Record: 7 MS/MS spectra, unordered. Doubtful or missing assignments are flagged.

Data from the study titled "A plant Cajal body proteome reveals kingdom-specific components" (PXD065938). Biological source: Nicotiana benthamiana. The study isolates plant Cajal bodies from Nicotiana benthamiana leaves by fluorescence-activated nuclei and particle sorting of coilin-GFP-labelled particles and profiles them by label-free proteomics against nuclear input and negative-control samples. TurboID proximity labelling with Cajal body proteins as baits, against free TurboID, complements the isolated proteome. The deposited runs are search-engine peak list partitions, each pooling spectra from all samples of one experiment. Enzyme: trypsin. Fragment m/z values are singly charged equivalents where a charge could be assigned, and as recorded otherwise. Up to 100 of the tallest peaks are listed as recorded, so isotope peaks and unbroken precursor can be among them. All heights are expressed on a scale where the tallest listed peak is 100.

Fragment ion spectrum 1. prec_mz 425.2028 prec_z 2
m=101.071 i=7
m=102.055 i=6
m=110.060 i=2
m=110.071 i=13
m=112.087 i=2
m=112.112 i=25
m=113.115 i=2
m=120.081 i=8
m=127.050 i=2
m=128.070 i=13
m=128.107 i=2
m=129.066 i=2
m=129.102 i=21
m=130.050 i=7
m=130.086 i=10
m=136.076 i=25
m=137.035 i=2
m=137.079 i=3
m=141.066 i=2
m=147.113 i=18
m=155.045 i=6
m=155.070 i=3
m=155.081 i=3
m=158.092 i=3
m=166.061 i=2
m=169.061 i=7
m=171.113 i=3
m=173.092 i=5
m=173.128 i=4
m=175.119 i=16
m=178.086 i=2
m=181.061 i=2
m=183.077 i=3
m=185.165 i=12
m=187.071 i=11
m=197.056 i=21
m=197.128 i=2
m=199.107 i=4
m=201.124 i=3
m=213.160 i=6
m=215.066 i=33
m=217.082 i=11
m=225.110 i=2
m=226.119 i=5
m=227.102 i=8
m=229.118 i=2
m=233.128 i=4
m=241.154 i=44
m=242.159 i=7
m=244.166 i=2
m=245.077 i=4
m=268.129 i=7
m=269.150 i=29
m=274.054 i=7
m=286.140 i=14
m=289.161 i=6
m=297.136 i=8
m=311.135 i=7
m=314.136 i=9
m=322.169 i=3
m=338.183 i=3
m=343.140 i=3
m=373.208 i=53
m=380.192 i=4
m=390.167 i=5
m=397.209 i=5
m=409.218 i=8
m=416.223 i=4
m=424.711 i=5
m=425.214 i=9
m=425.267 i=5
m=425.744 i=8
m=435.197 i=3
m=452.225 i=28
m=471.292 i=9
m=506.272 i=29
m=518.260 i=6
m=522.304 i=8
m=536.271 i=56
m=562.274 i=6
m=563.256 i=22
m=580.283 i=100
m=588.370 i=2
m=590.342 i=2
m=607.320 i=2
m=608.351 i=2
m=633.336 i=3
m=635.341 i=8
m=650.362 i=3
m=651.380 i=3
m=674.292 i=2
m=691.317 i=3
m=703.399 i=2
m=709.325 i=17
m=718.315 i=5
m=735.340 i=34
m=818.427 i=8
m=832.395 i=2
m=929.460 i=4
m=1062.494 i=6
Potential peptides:
1) [+42.0106]-DGVYPEK 70%
Explained peaks:
  102.06 imm E
  129.10 y1-H2O
  130.05 a1
  130.09 y1-NH3
  136.08 imm Y
  137.08 imm Y iso1
  147.11 y1
  187.07 a2
  197.06 b2-H2O
  215.07 b2
  286.14 a3
  314.14 b3
  373.21 y3
  390.17 internal YPE
  518.26 y4-H2O
  536.27 y4
  635.34 y5

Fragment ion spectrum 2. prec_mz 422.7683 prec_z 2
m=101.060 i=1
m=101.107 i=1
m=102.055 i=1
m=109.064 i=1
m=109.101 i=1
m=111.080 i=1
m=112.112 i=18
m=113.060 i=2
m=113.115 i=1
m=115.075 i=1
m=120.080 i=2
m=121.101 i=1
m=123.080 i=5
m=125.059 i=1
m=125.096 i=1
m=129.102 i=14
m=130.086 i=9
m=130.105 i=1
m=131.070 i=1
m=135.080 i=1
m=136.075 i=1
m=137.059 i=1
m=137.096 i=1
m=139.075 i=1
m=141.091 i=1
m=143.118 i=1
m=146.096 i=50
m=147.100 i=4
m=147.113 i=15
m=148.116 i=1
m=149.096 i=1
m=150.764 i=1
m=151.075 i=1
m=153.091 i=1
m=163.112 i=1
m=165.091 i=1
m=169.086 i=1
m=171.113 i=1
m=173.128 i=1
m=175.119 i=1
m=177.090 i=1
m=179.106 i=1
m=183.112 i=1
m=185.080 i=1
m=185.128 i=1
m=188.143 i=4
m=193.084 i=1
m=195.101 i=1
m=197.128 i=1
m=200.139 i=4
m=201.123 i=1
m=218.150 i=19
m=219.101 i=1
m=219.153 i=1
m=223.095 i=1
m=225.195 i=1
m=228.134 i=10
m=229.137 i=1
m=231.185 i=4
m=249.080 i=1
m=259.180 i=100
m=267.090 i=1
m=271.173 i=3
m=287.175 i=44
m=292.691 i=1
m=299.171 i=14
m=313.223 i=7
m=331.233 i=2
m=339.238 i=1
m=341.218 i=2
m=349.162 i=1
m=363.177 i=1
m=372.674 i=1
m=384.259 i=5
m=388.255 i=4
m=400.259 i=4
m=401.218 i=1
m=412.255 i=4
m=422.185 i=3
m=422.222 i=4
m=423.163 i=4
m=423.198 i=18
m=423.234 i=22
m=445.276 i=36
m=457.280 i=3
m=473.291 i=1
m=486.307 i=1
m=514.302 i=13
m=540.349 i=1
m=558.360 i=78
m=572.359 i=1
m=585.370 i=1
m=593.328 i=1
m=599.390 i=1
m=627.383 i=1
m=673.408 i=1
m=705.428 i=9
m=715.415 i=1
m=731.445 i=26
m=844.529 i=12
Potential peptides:
1) [+26.0157]-IFIGGLAK 85%
Mass error: +0.3 ppm
Bond coverage: 7 of 7
Order not shown by the fragments: none
Explained peaks:
  101.11 imm K
  112.11 a1
  113.12 a1 iso1
  120.08 imm F
  129.10 y1-H2O
  130.09 y1-NH3
  130.11 y1-H2O iso1
  143.12 internal IG-CO
  147.11 y1
  148.12 y1 iso1
  171.11 internal IG
  185.13 internal LA
  200.14 y2-H2O
  201.12 y2-NH3
  218.15 y2
  219.15 y2 iso1
  228.13 internal IGG
  229.14 internal IGG iso1
  259.18 a2
  271.17 y6-NH3++
  287.18 b2
  299.17 internal GGLA
  313.22 y3-H2O
  331.23 y3
  341.22 internal IGGL
  388.26 y4
  400.26 b3
  445.28 y5
  457.28 b4
  486.31 a5
  514.30 b5
  558.36 y6
  599.39 a6
  627.38 b6
  705.43 y7
  844.53 precursor

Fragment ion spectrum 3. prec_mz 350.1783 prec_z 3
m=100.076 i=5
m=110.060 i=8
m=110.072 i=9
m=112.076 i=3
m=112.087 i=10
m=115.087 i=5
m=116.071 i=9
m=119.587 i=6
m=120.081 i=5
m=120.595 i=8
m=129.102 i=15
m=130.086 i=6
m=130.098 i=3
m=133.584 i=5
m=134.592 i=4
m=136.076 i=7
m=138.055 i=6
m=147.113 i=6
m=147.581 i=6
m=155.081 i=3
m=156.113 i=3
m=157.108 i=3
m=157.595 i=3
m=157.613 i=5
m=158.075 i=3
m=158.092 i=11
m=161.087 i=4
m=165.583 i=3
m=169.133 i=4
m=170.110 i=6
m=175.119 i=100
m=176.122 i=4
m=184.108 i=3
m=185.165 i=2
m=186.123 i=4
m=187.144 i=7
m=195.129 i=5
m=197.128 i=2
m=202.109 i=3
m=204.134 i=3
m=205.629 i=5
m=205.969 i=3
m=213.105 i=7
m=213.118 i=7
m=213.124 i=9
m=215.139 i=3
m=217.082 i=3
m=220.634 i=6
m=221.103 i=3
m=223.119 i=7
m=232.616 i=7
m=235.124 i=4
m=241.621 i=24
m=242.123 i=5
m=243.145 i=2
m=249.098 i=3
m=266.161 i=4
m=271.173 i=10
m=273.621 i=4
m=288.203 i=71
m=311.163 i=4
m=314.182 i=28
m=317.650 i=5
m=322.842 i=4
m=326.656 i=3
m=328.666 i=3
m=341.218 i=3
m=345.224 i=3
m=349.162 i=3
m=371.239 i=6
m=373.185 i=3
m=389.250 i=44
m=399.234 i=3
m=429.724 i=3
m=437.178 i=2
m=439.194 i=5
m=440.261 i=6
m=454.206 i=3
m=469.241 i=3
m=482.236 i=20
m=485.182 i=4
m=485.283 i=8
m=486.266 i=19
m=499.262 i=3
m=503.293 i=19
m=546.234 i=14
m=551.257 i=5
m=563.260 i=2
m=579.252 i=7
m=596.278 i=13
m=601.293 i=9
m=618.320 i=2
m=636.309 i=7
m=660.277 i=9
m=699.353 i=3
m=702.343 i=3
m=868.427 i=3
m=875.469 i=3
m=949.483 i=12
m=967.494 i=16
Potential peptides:
1) [+26.0157]-M[+15.9949]RTDNTIR 90%
Mass error: -0.1 ppm
Bond coverage: 7 of 7
Order not shown by the fragments: none
Explained peaks:
  112.09 imm R-NH3
  157.11 y1-H2O
  158.09 y1-NH3
  165.58 b2++
  175.12 y1
  176.12 y1 iso1
  186.12 y3-H2O++
  187.14 internal TI-CO
  195.13 y3++
  197.13 internal TI-H2O
  215.14 internal TI
  217.08 internal TD
  243.15 y4-H2O++
  266.16 b2-CH4SO
  271.17 y2-NH3
  273.62 b4++
  288.20 y2
  371.24 y3-H2O
  373.19 internal RTD
  389.25 y3
  429.72 y7-NH3++
  482.24 b4-CH4SO
  485.28 y4-H2O
  486.27 y4-NH3
  503.29 y4
  546.23 b4
  596.28 b5-CH4SO
  601.29 y5-NH3
  618.32 y5
  660.28 b5
  702.34 y6-NH3
  875.47 y7

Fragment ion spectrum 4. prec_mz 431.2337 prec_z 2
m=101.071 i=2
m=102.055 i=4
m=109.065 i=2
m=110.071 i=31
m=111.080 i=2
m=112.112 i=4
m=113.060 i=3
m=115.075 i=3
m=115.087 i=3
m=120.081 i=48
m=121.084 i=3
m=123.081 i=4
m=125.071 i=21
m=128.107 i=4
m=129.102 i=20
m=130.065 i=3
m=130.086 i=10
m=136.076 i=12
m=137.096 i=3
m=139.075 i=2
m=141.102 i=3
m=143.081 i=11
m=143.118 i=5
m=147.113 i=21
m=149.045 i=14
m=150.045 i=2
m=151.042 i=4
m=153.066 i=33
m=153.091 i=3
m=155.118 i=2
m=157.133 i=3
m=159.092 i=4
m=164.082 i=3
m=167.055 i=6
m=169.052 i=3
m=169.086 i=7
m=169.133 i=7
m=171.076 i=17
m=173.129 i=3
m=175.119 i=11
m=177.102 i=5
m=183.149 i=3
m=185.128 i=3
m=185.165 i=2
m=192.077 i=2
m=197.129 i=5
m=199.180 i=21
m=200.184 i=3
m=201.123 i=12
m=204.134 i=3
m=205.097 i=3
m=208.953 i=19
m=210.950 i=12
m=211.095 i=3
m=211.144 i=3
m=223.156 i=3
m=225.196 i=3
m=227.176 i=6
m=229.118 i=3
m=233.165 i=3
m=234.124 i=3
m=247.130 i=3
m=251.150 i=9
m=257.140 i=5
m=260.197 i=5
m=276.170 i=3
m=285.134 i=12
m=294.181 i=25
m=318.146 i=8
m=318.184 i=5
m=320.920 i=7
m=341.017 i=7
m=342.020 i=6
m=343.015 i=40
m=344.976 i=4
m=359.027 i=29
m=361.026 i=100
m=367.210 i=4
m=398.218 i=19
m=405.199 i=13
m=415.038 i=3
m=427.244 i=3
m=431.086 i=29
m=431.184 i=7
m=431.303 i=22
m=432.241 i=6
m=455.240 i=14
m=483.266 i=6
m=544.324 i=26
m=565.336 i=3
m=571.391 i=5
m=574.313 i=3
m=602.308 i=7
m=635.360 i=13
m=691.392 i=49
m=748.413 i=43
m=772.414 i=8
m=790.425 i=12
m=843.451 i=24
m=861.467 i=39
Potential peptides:
1) [+42.0106]-AGFIHFK 70%
Explained peaks:
  110.07 imm H
  120.08 imm F
  121.08 imm F iso1
  129.10 y1-H2O
  130.09 y1-NH3
  143.08 a2
  147.11 y1
  153.07 b2-H2O
  171.08 b2
  276.17 y2-H2O
  294.18 y2
  318.15 b3
  398.22 internal FIH
  455.24 internal GFIH
  544.32 y4
  691.39 y5
  748.41 y6
  861.47 precursor

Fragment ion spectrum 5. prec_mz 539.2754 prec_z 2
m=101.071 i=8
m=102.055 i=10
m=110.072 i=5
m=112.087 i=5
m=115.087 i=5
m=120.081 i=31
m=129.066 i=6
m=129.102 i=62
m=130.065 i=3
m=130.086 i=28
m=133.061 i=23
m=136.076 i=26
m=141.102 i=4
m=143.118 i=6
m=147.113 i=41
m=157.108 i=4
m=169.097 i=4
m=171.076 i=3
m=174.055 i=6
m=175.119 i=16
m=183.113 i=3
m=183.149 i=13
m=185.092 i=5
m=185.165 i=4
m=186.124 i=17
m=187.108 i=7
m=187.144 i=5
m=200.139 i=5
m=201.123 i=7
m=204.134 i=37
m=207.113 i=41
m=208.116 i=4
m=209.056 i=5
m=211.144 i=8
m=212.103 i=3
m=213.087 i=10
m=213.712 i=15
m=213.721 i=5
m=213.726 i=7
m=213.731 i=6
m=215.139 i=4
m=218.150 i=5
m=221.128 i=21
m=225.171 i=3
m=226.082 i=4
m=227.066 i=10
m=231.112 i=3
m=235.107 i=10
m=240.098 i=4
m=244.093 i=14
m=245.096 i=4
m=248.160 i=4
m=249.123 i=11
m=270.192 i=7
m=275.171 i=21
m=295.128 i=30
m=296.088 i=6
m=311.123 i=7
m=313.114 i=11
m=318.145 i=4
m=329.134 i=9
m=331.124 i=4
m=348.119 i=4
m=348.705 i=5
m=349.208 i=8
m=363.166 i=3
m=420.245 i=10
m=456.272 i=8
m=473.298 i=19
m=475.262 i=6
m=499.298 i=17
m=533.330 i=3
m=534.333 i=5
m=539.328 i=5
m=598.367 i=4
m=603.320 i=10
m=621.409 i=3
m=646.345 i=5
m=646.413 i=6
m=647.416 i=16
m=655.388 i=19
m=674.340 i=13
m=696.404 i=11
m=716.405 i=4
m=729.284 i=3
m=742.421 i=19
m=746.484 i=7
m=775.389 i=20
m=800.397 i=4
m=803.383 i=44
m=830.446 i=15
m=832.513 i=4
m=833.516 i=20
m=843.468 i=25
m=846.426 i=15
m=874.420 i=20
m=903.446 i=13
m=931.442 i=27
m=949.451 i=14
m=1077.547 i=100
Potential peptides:
1) RIWW[+31.9898]EAGK 85%
Mass error: -3.8 ppm
Bond coverage: 6 of 7
Order not shown by the fragments: R1-I2
Explained peaks:
  102.06 imm E
  112.09 imm R-NH3
  129.10 y1-H2O
  130.09 y1-NH3
  147.11 y1
  186.12 y2-H2O
  187.11 y2-NH3
  204.13 y2
  270.19 b2
  275.17 y3
  456.27 b3
  646.35 a4
  674.34 b4
  775.39 a5
  803.38 b5
  846.43 a6
  874.42 b6
  903.45 a7
  931.44 b7
  1077.55 precursor

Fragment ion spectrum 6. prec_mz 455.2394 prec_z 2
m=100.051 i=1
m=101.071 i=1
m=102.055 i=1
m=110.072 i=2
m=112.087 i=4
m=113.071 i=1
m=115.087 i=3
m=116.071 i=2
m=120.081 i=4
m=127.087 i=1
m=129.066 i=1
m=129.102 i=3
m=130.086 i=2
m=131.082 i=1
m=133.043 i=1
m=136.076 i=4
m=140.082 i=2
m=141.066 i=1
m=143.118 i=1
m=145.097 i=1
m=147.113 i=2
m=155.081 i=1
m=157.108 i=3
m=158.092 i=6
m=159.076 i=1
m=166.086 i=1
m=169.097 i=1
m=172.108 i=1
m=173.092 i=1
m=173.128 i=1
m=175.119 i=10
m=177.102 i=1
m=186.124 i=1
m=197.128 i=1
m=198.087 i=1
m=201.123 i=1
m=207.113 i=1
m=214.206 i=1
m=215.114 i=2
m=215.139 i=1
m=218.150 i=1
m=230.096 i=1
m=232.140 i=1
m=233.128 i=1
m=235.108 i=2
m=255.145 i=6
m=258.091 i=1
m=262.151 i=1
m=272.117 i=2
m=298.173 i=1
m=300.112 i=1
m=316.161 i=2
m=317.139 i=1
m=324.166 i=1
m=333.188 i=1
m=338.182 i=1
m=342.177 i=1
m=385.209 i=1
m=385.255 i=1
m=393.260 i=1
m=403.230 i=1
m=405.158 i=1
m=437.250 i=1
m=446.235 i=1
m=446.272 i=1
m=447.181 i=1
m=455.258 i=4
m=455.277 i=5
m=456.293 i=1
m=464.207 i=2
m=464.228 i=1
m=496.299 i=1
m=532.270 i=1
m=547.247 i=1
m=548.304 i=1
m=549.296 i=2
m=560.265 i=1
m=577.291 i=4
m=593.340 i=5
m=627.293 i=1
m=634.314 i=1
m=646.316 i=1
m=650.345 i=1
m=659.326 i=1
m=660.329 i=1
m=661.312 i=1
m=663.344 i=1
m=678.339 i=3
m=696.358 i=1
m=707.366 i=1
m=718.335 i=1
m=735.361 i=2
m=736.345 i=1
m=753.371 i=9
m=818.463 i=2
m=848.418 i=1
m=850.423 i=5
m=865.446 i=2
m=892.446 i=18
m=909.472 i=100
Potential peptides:
1) RC[+57.0215]FLTGR 99%
Mass error: -0.9 ppm
Bond coverage: 6 of 6
Order not shown by the fragments: none
Explained peaks:
  112.09 imm R-NH3
  120.08 imm F
  133.04 imm C(cam)
  157.11 y1-H2O
  158.09 y1-NH3
  175.12 y1
  215.11 y2-NH3
  232.14 y2
  300.11 b2-NH3
  316.16 y3-NH3
  317.14 b2
  333.19 y3
  446.24 precursor-H2O++
  446.27 y4
  447.18 b3-NH3
  464.21 b3
  549.30 a4
  560.27 b4-NH3
  577.29 b4
  593.34 y5
  650.35 a5
  660.33 b5-H2O
  661.31 b5-NH3
  678.34 b5
  707.37 a6
  718.34 b6-NH3
  735.36 b6
  736.35 y6-NH3
  753.37 y6
  909.47 precursor

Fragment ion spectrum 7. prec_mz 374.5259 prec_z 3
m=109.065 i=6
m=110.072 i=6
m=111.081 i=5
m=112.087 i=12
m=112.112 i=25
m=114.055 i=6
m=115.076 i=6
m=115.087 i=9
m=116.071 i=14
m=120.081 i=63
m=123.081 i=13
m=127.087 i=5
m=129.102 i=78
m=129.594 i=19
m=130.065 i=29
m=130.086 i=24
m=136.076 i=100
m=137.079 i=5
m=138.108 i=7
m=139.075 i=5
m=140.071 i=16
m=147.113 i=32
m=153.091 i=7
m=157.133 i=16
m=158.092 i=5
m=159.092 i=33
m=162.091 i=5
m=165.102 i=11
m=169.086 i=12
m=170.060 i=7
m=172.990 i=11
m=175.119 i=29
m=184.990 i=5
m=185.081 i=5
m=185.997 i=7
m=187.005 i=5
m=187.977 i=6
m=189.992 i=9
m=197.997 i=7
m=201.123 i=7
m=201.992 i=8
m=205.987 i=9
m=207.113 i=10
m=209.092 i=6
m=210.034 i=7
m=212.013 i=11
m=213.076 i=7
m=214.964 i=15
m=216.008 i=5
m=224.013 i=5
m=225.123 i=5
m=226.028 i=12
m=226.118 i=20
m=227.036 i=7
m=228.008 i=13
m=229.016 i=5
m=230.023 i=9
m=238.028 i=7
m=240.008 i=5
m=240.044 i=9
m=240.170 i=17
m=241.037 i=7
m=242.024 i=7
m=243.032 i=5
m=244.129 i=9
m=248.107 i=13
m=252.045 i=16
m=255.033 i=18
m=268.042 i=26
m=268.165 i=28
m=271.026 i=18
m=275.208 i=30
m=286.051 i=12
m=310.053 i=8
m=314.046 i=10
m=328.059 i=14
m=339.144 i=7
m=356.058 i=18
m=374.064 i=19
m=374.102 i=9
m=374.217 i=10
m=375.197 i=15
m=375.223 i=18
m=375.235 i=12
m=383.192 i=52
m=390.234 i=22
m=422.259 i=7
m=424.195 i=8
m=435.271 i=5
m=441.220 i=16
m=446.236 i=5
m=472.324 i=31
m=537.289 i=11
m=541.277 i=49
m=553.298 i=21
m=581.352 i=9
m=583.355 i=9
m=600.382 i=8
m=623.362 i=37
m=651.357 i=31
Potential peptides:
1) [+26.0157]-IQDWYDKK 90%
Mass error: +0.5 ppm
Bond coverage: 6 of 7
Protein match: Keratin, type I cytoskeletal 9 (KRT9, P35527)
Order not shown by the fragments: I1-Q2
Explained peaks:
  112.11 a1
  129.10 y1-H2O
  129.59 y2-NH3++
  130.09 y1-NH3
  136.08 imm Y
  137.08 imm Y iso1
  138.11 y2++
  147.11 y1
  159.09 imm W
  240.17 a2
  268.17 b2
  275.21 y2
  383.19 b3
  390.23 y3
  553.30 y4